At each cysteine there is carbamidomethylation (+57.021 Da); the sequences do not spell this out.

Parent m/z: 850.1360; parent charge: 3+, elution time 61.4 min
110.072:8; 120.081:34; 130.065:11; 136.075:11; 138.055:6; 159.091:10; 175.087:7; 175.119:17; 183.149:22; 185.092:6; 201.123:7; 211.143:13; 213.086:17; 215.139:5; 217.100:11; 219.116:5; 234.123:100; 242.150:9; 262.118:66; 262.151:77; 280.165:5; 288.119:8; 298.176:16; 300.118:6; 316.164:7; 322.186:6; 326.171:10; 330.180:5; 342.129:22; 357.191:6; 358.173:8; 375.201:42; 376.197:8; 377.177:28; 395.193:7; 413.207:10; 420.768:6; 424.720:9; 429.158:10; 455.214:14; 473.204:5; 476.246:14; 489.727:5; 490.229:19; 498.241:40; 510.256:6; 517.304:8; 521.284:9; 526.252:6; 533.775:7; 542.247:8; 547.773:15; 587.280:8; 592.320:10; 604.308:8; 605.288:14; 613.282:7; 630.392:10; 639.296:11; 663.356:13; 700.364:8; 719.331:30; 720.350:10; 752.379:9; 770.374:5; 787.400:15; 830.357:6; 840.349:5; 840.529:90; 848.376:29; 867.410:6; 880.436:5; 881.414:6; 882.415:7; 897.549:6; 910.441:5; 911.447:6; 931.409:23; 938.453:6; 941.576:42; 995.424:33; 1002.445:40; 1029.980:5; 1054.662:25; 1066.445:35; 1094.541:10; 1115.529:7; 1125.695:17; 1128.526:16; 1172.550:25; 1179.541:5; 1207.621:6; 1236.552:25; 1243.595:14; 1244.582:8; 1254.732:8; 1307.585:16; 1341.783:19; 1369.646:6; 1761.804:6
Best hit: ALHQAAAGQM(+15.99)VLSEALTPILAASLR, 99%
Modified residues: oxidation on M10 | Chemical formula: C111H190N32O34S | Observed mass: 2547.386 Da | Order not fixed by the main ion series: A1-H3, Q4-A5, G8-Q9, P18-I19, A21-L24
Labelled peaks: 110.072: immonium H | 175.119: y1 | 288.119: internal SEA | 322.186: b3 | 420.768: y8^2 | 424.720: b9^2 | 489.727: b10-NH3^2 | 498.241: b10^2 | 517.304: y5 | 521.284: b5 | 547.773: b11^2 | 592.320: b6 | 604.308: b12^2 | 630.392: y6 | 663.356: b7 | 840.529: y8 | 941.576: y9 | 1054.662: y10 | 1094.541: b11 | 1125.695: y11 | 1207.621: b12 | 1254.732: y12 | 1341.783: y13

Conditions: The sample was digested using trypsin. The instrument was Q Exactive, and the fragmentation method was HCD.